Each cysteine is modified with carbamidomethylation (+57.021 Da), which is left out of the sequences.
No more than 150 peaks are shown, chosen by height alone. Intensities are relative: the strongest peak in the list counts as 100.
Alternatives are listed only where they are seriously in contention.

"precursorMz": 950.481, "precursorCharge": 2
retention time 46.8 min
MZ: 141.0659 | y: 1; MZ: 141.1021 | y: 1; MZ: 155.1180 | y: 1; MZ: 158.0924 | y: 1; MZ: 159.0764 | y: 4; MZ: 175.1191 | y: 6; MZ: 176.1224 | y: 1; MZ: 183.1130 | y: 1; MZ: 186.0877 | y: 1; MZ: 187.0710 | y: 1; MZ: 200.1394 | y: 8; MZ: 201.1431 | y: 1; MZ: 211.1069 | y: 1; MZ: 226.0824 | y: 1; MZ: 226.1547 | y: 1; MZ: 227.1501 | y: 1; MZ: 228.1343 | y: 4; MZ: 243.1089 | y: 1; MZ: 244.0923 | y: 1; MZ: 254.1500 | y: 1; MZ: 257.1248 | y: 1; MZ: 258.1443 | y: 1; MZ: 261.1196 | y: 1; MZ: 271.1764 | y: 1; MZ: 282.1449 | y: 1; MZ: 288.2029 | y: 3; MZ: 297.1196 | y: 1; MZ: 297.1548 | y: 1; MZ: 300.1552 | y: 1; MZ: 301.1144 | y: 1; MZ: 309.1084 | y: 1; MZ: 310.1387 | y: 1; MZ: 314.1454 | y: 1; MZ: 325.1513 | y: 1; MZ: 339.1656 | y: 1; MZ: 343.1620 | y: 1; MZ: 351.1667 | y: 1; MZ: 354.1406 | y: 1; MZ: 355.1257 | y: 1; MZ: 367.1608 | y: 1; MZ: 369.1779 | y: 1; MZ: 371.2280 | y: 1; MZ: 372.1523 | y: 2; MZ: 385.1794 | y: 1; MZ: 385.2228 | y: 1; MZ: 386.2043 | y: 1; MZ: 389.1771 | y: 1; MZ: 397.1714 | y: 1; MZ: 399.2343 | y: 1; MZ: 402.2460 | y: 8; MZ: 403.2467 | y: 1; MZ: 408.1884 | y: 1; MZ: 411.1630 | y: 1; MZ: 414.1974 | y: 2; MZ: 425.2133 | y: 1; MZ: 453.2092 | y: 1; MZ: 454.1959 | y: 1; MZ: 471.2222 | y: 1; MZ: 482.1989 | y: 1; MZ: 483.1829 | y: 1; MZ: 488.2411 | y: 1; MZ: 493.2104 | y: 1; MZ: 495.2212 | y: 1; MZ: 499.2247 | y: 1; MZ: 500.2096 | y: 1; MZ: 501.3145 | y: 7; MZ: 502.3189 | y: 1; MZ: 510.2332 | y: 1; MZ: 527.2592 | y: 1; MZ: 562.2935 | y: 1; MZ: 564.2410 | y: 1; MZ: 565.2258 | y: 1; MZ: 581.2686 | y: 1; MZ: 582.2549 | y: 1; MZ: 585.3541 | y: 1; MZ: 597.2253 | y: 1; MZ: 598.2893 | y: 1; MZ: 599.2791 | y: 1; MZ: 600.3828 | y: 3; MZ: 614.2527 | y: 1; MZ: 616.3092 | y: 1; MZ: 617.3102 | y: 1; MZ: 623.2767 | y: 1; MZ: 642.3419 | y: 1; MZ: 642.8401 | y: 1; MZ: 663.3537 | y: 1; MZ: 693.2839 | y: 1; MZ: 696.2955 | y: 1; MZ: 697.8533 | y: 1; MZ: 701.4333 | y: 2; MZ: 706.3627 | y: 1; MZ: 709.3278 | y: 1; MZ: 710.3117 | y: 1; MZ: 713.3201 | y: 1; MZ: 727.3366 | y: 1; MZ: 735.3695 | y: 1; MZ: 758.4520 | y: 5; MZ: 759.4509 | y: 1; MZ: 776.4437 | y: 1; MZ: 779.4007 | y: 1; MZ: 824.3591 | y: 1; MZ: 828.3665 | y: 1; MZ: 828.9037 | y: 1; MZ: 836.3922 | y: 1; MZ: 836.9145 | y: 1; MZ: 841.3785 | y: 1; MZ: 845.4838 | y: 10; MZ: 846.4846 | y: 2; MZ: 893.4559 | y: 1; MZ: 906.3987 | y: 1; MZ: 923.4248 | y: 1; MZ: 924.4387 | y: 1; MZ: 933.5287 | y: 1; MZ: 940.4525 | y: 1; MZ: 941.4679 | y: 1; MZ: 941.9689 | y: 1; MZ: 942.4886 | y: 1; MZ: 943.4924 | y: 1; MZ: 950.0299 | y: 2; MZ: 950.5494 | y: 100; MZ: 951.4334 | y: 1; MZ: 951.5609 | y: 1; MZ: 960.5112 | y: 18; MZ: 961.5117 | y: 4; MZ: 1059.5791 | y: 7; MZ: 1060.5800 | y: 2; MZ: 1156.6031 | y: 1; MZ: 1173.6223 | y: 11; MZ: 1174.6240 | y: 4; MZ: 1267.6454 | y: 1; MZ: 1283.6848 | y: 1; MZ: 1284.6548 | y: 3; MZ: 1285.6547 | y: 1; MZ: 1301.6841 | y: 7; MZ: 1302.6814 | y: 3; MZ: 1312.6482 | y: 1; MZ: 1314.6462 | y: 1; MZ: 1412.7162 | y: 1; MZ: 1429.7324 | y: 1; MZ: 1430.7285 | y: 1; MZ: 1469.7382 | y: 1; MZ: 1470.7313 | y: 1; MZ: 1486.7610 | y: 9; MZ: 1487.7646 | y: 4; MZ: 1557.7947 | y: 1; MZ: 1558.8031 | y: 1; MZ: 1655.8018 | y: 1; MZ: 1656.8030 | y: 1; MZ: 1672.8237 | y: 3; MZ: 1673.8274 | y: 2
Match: NLN[Deamidated]AGQQNVDSGTVVNLR
Estimated probability: 99%
Modified residues: deamidation on N3
Molecular formula: C77H130N26O30
Theoretical neutral mass: 1898.9446 Da
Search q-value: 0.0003
Organism: Myxococcus xanthus
Interpreted peaks: {"175.1191": "y(1)", "288.2029": "y(2)", "402.2460": "y(3)", "501.3145": "y(4)", "600.3828": "y(5)", "701.4333": "y(6)", "758.4520": "y(7)", "845.4838": "y(8)", "960.5112": "y(9)", "1059.5791": "y(10)", "1173.6223": "y(11)", "1301.6841": "y(12)", "1429.7324": "y(13)", "1486.7610": "y(14)", "1557.7947": "y(15)", "779.4007": "y(15) 2+", "1672.8237": "y(16)", "836.9145": "y(16) 2+", "893.4559": "y(17) 2+", "228.1343": "b(2)", "343.1620": "b(3)", "414.1974": "b(4)", "471.2222": "b(5)", "599.2791": "b(6)", "727.3366": "b(7)", "841.3785": "b(8)", "940.4525": "b(9)", "158.0924": "y(1)-NH3", "271.1764": "y(2)-NH3", "385.2228": "y(3)-NH3", "1156.6031": "y(11)-NH3", "1284.6548": "y(12)-NH3", "642.3419": "y(12)-H2O 2+", "1412.7162": "y(13)-NH3", "706.3627": "y(13)-H2O 2+", "1469.7382": "y(14)-NH3", "735.3695": "y(14)-NH3 2+", "1655.8018": "y(16)-NH3", "211.1069": "b(2)-NH3", "325.1513": "b(3)-H2O", "397.1714": "b(4)-NH3", "453.2092": "b(5)-H2O", "454.1959": "b(5)-NH3", "581.2686": "b(6)-H2O", "582.2549": "b(6)-NH3", "709.3278": "b(7)-H2O", "710.3117": "b(7)-NH3", "824.3591": "b(8)-NH3", "923.4248": "b(9)-NH3", "200.1394": "a(2)", "386.2043": "a(4)", "941.4679": "precursor-H2O 2+", "141.0659": "int. GT-H2O", "159.0764": "int. GT", "186.0877": "int. GQ", "187.0710": "int. N[Deamidated]A", "243.1089": "int. QN", "244.0923": "int. N[Deamidated]AG", "257.1248": "int. QQ", "258.1443": "int. GTV", "300.1552": "int. LN[Deamidated]A", "314.1454": "int. GQQ", "372.1523": "int. N[Deamidated]AGQ", "176.1224": "y(1) isotope", "201.1431": "a(2) isotope", "403.2467": "y(3) isotope", "502.3189": "y(4) isotope", "642.8401": "y(12)-H2O 2+ isotope", "759.4509": "y(7) isotope", "846.4846": "y(8) isotope", "941.9689": "precursor-H2O 2+ isotope", "961.5117": "y(9) isotope", "1060.5800": "y(10) isotope", "1174.6240": "y(11) isotope", "1285.6547": "y(12)-NH3 isotope", "1302.6814": "y(12) isotope", "1430.7285": "y(13) isotope", "1470.7313": "y(14)-NH3 isotope", "1487.7646": "y(14) isotope", "1558.8031": "y(15) isotope", "1656.8030": "y(16)-NH3 isotope", "1673.8274": "y(16) isotope"}

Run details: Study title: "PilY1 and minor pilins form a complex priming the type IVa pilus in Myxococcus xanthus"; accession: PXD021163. Sample origin: Myxococcus xanthus DK 1622. Recorded for this sample: strain: DK1622 derivative. For digestion, trypsin was used. The spectra were recorded on Q Exactive.